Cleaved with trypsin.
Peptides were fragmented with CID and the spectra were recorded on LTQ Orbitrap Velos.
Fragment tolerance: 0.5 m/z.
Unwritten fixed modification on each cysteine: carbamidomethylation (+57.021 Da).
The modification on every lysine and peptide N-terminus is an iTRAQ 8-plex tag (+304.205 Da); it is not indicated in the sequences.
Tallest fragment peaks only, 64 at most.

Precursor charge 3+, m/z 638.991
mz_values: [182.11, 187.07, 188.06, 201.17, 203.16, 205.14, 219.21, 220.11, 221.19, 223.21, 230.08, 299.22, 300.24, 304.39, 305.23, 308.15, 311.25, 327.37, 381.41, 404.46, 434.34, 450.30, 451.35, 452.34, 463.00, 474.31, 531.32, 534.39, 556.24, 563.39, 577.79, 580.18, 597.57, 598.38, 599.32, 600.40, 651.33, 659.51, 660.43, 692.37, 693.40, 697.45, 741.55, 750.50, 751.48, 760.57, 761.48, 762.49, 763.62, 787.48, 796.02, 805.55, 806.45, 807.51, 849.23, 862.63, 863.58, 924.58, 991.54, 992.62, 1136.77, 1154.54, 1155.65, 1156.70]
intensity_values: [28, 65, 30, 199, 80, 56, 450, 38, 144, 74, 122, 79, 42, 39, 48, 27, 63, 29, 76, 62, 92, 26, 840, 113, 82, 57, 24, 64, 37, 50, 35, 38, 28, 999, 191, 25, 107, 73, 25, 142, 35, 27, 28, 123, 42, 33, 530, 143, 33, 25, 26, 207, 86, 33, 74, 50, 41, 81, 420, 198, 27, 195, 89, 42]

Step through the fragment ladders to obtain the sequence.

The neutral mass calculated from the precursor m/z 638.991 and charge 3+ is 1913.951 Da.

Take water plus a proton (19.018) as the start and read the y series from the C-terminus:
y1 451.35: +432.33 = K(+304.21)
y2 598.38: +147.03 = a gap consistent with F, or M(+15.99)
y3 761.48: +163.10 = Y
y4 924.58: +163.10 = Y
Difference between MH+ and the last y ion: 990.38 = a gap, left open

The b series is read from the N-terminus and starts from a proton (1.007):
b1 434.34: +433.33 = E with the terminal +304.21
b2 563.39: +129.05 = E
b3 692.37: +128.98 = E
b4 805.55: +113.18 = L/I
b5 862.63: +57.08 = G
b6 991.54: +128.91 = E
b7 1154.54: +163.00 = Y
Last b -> MH+ - H2O (whole peptide): 742.41 = a gap, left open

Putting the steps together: EEELGEYY[147.03 Da]K. This is not a full sequence. Mass does not tell L from I, so L stands for either.

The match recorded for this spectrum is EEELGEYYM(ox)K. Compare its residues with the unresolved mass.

147.03 Da is M(ox), whose residues add up to 147.035.
Calculated mass 1913.954 Da; observed 1913.951 Da.

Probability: 99%
Identified fragments:
m/z 434.34: b1
m/z 451.35: y1
m/z 452.34: y1 M+1
m/z 463.00: y4++
m/z 563.39: b2
m/z 577.79: b7++
m/z 598.38: y2
m/z 599.32: y2 M+1
m/z 659.51: b8++
m/z 692.37: b3
m/z 693.40: b3 M+1
m/z 741.55: y9++
m/z 761.48: y3
m/z 762.49: y3 M+1
m/z 787.48: b4-H2O
m/z 805.55: b4
m/z 806.45: b4 M+1
m/z 862.63: b5
m/z 924.58: y4
m/z 991.54: b6
m/z 992.62: b6 M+1
m/z 1154.54: b7
m/z 1155.65: b7 M+1